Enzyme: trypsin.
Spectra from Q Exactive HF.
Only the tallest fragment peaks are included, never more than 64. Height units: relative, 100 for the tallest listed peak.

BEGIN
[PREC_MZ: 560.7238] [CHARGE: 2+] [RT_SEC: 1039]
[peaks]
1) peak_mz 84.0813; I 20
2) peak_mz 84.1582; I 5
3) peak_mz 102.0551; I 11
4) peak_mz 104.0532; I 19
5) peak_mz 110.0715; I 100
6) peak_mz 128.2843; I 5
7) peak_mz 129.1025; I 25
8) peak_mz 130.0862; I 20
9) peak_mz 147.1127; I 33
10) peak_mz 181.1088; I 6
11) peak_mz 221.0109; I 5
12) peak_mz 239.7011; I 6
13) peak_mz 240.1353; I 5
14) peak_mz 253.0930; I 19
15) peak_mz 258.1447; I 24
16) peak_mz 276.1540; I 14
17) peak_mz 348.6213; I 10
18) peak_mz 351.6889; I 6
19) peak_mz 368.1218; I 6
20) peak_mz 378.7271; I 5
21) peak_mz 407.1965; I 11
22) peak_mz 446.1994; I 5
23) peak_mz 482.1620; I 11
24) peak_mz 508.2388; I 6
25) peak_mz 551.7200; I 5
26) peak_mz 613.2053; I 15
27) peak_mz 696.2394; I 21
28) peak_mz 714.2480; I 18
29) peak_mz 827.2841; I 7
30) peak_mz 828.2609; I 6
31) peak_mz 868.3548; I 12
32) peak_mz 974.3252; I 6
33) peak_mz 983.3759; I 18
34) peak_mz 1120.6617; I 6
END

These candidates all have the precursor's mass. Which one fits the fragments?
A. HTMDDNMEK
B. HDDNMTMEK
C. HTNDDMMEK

HDDNMTMEK, listed as B. Matching the b and y ions to the spectrum gives 6 for A, 12 for B and 6 for C.

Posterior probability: 99%
Explained peaks: 84.08 = imm. K-NH3; 102.06 = imm. E; 104.05 = imm. M; 110.07 = imm. H; 129.10 = y1-H2O; 130.09 = y1-NH3; 147.11 = y1; 253.09 = b2; 258.14 = y2-H2O; 276.15 = y2; 348.62 = b6-H2O^2; 368.12 = b3; 407.20 = y3; 482.16 = b4; 508.24 = y4; 551.72 = parent-H2O^2; 613.21 = b5; 696.24 = b6-H2O; 714.25 = b6; 827.28 = b7-H2O; 828.26 = b7-NH3; 868.35 = y7; 974.33 = b8; 983.38 = y8